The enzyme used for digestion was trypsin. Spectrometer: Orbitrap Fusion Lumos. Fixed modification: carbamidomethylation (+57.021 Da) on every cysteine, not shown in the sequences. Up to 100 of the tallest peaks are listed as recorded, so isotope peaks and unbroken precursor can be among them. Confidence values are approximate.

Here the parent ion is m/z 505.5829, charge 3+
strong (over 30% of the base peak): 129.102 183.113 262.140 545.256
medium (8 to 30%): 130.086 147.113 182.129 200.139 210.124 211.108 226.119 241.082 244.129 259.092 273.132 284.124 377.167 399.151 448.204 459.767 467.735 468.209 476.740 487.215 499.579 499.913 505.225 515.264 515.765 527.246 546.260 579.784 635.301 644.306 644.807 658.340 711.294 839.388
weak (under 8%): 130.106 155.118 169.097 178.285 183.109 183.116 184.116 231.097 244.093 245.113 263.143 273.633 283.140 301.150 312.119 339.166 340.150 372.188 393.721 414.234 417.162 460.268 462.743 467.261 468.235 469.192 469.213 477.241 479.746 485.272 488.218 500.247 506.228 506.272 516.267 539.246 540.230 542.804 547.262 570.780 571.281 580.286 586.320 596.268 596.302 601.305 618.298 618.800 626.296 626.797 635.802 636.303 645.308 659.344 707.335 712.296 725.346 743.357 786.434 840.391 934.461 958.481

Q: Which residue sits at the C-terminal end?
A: Lysine (K)

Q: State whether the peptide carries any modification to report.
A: The answer is no.

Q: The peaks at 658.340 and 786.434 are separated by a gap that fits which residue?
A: The spacing comes out at 128.094. That corresponds to lysine (K), residue mass 128.095.

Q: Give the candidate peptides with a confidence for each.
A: QVEEAGDKLPADDK
Estimated confidence: firm, 99%

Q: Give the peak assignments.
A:
- y1, 147.113
- y2, 262.140
- y3, 377.167
- y4, 448.204
- y5, 545.256
- y5^2, 273.132
- y6, 658.340
- y7, 786.434
- y7^2, 393.721
- y9, 958.481
- y9^2, 479.746
- y10^2, 515.264
- y11^2, 579.784
- y12^2, 644.306
- y1-H2O, 129.102
- y1-NH3, 130.086
- y2-H2O, 244.129
- y2-NH3, 245.113
- y5-H2O, 527.246
- y11-H2O^2, 570.780
- y12-H2O^2, 635.301
- b2-H2O, 210.124
- b2-NH3, 211.108
- b3-H2O, 339.166
- b3-NH3, 340.150
- b4-H2O, 468.209
- b4-NH3, 469.192
- b5-H2O, 539.246
- b5-NH3, 540.230
- b6-H2O, 596.268
- b7-H2O, 711.294
- b8-H2O, 839.388
- b9-H2O^2, 476.740
- b12-H2O^2, 618.298
- a2, 200.139
- p-H2O^3, 499.579
- internal-PA, 169.097
- internal-EE-CO, 231.097
- internal-EE-H2O, 241.082
- internal-AGD, 244.093
- internal-EE, 259.092
- internal-PAD, 284.124
- internal-GDK, 301.150
- internal-AGDK, 372.188
- internal-PADD, 399.151
- internal-GDKL, 414.234
- y1-H2O M+1, 130.106
- y2 M+1, 263.143
- y5^2 M+1, 273.633
- b4-H2O M+1, 469.213
- b9-H2O^2 M+1, 477.241
- p-H2O^3 M+1, 499.913
- p-H2O^3 M+2, 500.247
- y10^2 M+1, 515.765
- y10^2 M+2, 516.267
- y5 M+1, 546.260
- y5 M+2, 547.262
- y11-H2O^2 M+1, 571.281
- y11^2 M+1, 580.286
- b12-H2O^2 M+1, 618.800
- y12-H2O^2 M+1, 635.802
- y12-H2O^2 M+2, 636.303
- y12^2 M+1, 644.807
- y12^2 M+2, 645.308
- y6 M+1, 659.344
- b7-H2O M+1, 712.296
- b8-H2O M+1, 840.391